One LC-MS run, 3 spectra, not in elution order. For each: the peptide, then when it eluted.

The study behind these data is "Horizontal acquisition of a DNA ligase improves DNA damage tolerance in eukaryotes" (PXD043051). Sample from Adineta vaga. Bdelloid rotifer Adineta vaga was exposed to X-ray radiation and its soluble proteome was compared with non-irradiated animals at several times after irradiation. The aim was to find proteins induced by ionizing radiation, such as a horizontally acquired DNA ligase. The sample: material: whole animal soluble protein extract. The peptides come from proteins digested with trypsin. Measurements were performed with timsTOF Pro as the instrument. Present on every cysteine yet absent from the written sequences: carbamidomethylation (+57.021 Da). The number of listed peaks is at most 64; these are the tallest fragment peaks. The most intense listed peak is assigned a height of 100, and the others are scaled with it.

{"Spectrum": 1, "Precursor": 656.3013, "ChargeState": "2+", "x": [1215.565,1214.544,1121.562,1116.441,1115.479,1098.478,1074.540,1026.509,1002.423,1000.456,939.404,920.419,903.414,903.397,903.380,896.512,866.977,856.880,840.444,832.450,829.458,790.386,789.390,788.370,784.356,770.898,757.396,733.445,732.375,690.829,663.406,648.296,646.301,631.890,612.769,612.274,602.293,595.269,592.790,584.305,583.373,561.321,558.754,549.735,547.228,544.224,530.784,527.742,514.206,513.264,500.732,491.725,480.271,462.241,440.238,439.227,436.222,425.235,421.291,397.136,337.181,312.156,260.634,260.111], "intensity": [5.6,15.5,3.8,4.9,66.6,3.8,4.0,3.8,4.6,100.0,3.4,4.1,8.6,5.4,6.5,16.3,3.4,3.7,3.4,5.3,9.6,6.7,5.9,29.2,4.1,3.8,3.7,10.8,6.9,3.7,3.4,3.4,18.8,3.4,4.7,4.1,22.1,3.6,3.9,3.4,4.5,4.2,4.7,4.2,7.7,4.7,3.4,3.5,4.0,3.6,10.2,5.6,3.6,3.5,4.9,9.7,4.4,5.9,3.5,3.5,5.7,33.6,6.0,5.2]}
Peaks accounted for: 312.156 b3, 439.227 y3, 491.725 y7-18^2, 500.732 y7^2, 549.735 y8-17^2, 602.293 y4, 788.370 y5, 903.397 y6, 1000.456 y7, 1115.479 y8, 1214.544 y9
Proposed peptides:
- PVDPDWYYTR (near certain)
Retention time: 78.7 min

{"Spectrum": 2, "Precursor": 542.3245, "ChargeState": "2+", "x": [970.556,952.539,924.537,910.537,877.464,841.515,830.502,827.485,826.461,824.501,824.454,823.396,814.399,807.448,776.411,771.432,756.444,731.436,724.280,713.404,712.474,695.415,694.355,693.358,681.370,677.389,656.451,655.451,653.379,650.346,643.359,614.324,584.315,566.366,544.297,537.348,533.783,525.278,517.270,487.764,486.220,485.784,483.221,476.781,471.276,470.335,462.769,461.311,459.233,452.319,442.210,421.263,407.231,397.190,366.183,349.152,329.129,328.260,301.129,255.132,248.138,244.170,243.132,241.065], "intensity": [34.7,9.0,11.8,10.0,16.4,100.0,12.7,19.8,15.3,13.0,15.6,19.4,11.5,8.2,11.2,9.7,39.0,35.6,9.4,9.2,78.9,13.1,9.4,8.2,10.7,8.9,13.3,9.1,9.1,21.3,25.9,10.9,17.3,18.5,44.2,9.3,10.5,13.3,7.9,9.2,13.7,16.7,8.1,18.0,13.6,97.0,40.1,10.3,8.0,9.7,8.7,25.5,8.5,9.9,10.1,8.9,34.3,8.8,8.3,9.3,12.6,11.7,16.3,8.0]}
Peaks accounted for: 243.132 b2, 421.263 y8^2, 470.335 y4, 476.781 y9-18^2, 485.784 y9^2, 486.220 b5, 655.451 y6, 693.358 b7-18, 712.474 y7, 824.454 b8, 841.515 y8, 952.539 y9-18, 970.556 y9
Proposed peptides:
- LEEGGKPLLK (near certain)
Retention time: 18.6 min

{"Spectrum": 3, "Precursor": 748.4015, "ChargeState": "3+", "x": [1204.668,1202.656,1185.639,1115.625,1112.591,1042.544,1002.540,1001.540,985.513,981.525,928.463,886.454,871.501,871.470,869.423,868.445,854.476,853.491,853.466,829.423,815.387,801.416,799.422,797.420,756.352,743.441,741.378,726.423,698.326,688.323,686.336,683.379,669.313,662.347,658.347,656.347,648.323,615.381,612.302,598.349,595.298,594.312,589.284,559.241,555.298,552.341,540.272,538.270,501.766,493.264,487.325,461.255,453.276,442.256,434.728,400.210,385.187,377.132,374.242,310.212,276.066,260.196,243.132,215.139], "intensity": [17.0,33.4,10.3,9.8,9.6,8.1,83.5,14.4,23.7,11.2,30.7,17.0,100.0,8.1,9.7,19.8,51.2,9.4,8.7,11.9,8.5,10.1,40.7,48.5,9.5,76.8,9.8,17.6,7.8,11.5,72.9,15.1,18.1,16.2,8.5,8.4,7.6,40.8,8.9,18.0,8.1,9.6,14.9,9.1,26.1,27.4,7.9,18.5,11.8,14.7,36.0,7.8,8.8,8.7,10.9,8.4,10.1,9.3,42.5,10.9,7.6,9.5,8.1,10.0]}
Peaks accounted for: 215.139 a2, 243.132 b2, 260.196 y2, 310.212 int. PIV, 374.242 y3, 377.132 int. MNM, 453.276 b4, 487.325 y4, 493.264 y8-17^2, 552.341 b5, 555.298 int. PIVMN, 598.349 y5-17, 615.381 y5, 683.379 b6, 686.336 int. PIVMNM, 726.423 y6-17, 743.441 y6, 797.420 b7, 854.476 y7-17, 871.501 y7, 928.463 b8, 985.513 y8-17, 1002.540 y8, 1115.625 y9, 1185.639 y10-17, 1202.656 y10
Proposed peptides:
- IEPIVMNMISLMQQQINIK (near certain)
Retention time: 98.2 min